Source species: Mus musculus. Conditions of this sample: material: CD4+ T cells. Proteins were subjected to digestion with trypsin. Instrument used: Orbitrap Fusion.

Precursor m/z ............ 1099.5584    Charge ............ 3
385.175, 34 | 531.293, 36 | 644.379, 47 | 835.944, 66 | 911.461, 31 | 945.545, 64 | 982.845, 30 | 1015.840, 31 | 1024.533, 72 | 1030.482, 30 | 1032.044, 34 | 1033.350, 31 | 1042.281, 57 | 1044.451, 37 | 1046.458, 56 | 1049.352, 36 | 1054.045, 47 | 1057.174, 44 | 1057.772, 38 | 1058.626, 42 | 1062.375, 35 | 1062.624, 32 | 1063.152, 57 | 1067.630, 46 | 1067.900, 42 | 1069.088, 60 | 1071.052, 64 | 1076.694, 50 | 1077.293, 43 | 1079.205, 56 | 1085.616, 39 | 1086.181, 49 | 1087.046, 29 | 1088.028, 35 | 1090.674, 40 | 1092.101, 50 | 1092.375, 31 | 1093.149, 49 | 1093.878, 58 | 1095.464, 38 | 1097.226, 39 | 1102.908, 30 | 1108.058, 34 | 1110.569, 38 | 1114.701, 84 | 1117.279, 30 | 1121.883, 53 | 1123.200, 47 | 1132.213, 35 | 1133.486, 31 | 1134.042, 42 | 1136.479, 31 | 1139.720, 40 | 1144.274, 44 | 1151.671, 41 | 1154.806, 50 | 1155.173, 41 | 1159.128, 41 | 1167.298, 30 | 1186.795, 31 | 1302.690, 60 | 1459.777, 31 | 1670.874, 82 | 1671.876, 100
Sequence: SPLSAASPAELPTEGAFPDGVEDISTLLADVAR, 90%
Chemical formula: C144H230N36O52
Matched intensity: 23%
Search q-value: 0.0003
Neutral mass: 3295.653 Da
Order not fixed by the main ion series: S1-E10, P12-F17, P18-V21, E22-D23, S25-L27, A29-R33
Labelled peaks:
385.175, 34 ? | 531.293, 36 y5 | 644.379, 47 y6 | 835.944, 66 y16++ | 911.461, 31 b10 | 945.545, 64 y9 | 982.845, 30 ? | 1015.840, 31 ? | 1024.533, 72 b11 | 1030.482, 30 ? | 1032.044, 34 ? | 1033.350, 31 ? | 1042.281, 57 ? | 1044.451, 37 ? | 1046.458, 56 ? | 1049.352, 36 ? | 1054.045, 47 ? | 1057.174, 44 ? | 1057.772, 38 ? | 1058.626, 42 y10 | 1062.375, 35 ? | 1062.624, 32 ? | 1063.152, 57 ? | 1067.630, 46 ? | 1067.900, 42 ? | 1069.088, 60 ? | 1071.052, 64 ? | 1076.694, 50 ? | 1077.293, 43 ? | 1079.205, 56 ? | 1085.616, 39 ? | 1086.181, 49 ? | 1087.046, 29 ? | 1088.028, 35 ? | 1090.674, 40 ? | 1092.101, 50 ? | 1092.375, 31 ? | 1093.149, 49 ? | 1093.878, 58 parent-NH3+++ | 1095.464, 38 ? | 1097.226, 39 ? | 1102.908, 30 ? | 1108.058, 34 ? | 1110.569, 38 ? | 1114.701, 84 ? | 1117.279, 30 ? | 1121.883, 53 ? | 1123.200, 47 ? | 1132.213, 35 ? | 1133.486, 31 ? | 1134.042, 42 ? | 1136.479, 31 ? | 1139.720, 40 ? | 1144.274, 44 ? | 1151.671, 41 ? | 1154.806, 50 ? | 1155.173, 41 ? | 1159.128, 41 ? | 1167.298, 30 ? | 1186.795, 31 ? | 1302.690, 60 y12 | 1459.777, 31 ? | 1670.874, 82 y16 | 1671.876, 100 y16 isotope